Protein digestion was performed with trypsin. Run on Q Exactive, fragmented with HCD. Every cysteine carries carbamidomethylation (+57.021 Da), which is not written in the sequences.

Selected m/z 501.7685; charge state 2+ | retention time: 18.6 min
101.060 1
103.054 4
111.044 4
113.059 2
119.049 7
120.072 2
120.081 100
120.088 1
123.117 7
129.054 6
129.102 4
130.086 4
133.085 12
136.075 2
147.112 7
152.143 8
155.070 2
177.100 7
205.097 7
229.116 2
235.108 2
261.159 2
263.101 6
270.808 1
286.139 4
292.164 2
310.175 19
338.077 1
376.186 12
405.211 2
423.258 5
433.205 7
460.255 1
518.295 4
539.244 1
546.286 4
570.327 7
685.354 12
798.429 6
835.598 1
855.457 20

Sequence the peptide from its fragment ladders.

The uncharged mass of the precursor at m/z 501.7685 (2+) is 1001.522 Da.

y-ion ladder, read starting at the C-terminus, from H2O plus a proton (19.018):
y1 147.112: +128.094 = K
y2 310.175: +163.063 = Y
y3 423.258: +113.083 = L/I
y4 570.327: +147.069 = F
y5 685.354: +115.027 = D
y6 798.429: +113.075 = L/I
y7 855.457: +57.028 = G
Going from the last y ion to the whole peptide (MH+): 147.07 = F

From the N-terminus, the b series, with one proton (1.007) as its origin:
b2 205.097: +204.090 = a mass that would fit F + G
b4 433.205: +228.108 = a mass that would fit D + L/I, or E + V, or M + P

The peptide comes out as FGIDFLYK, calculated mass 1001.522 Da. Telling L from I takes more than these masses.

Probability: 0.99
Interpreted peaks: 120.081 -> imm. F; 855.457 -> y(7); 310.175 -> y(2); 376.186 -> int. IDF; 685.354 -> y(5); 570.327 -> y(4); 205.097 -> b(2); 147.112 -> y(1); 433.205 -> b(4); 177.100 -> a(2); 798.429 -> y(6); 263.101 -> int. DF; 423.258 -> y(3); 286.139 -> int. GID; 130.086 -> y(1)-NH3; 129.102 -> y(1)-H2O; 405.211 -> a(4); 136.075 -> imm. Y; 229.116 -> int. ID; 292.164 -> y(2)-H2O; 261.159 -> int. FL; 235.108 -> int. DF-CO; 539.244 -> int. DFLY